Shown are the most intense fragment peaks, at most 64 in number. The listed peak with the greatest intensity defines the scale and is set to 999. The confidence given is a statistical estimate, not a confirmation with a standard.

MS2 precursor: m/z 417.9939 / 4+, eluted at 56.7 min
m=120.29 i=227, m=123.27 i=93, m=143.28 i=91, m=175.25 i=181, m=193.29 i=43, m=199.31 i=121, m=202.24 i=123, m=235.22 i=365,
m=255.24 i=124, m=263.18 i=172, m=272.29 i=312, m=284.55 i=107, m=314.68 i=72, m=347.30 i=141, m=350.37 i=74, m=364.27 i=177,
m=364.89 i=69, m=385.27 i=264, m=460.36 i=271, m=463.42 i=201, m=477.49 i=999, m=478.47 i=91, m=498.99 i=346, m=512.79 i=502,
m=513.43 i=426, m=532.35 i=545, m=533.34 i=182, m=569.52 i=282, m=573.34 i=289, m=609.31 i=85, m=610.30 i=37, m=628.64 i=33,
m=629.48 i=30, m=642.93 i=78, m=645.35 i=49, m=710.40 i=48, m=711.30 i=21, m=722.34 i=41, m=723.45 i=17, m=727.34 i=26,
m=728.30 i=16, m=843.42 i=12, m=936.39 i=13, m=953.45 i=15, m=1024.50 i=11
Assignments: 175.25 y1, 272.29 y2, 385.27 y3, 193.29 y3++, 532.35 y4, 645.35 y5, 314.68 b5++, 727.34 b6, 364.27 b6++, 953.45 b8, 477.49 b8++, 1024.50 b9, 512.79 b9++, 569.52 b10++, 642.93 b11++, 498.99 b13+++, 255.24 y2-NH3, 710.40 b6-NH3, 120.29 imm(F), 533.34 y4 isotope, 711.30 b6-NH3 isotope, 728.30 b6 isotope
First choice: SRRDIVPEALFLPR, almost certain
Modified residues: none | Precursor mass error: -0.4 ppm | Bonds covered: 8 of 13 | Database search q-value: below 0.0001 | Observed mass: 1667.946 Da | Residues whose order the peaks leave open: S1-I5, P7-E8

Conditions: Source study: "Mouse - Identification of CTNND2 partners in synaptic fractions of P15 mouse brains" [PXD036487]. The sample derives from Mus musculus. The sample: strain: Swiss; material: brain synaptic membrane fraction; time: postnatal day 15. The digesting enzyme was trypsin. Fragmentation: HCD; instrument: Orbitrap Fusion. Fragments were measured at unit resolution, so match them within 0.5 m/z.